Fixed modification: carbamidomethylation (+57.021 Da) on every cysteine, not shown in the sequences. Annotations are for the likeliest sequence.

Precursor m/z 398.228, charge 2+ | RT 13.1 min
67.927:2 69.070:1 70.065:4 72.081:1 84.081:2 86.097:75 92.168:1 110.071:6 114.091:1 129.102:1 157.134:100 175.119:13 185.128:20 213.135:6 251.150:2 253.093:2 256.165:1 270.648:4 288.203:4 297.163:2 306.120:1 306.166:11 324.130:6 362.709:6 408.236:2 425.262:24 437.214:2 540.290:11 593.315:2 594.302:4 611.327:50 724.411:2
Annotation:
y1	175.12
y2	288.20
y3	425.26
y4	540.29
y4++	270.65
y5	611.33
y5++	306.17
y6	724.41
y6++	362.71
b2	185.13
b3	256.17
y3-NH3	408.24
y5-H2O	593.32
y5-NH3	594.30
y5-H2O++	297.16
a2	157.13
int. HI	251.15
int. DH	253.09
int. ADH	324.13
int. IADH	437.21
imm(L/I)	86.10
imm(H)	110.07
Potential peptides:
* AIADHIR [0.99]
Molecular formula: C34H58N12O10
Theoretical neutral mass: 794.4399 Da
Share of listed intensity explained: 94%
Bond coverage: 6 of 6
Protein: Malate dehydrogenase, cytoplasmic (Mdh1, P14152)
Organism: Mus musculus
Measured neutral mass: 794.441 Da
Residues whose order the peaks leave open: none

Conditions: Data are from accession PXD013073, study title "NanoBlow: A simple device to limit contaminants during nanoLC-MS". Species of origin: Mus musculus. Experimental condition: material: brain tryptic digest; dose: 500 ng peptide injected. Digested with trypsin. Instrument: Q Exactive (fragmentation by HCD).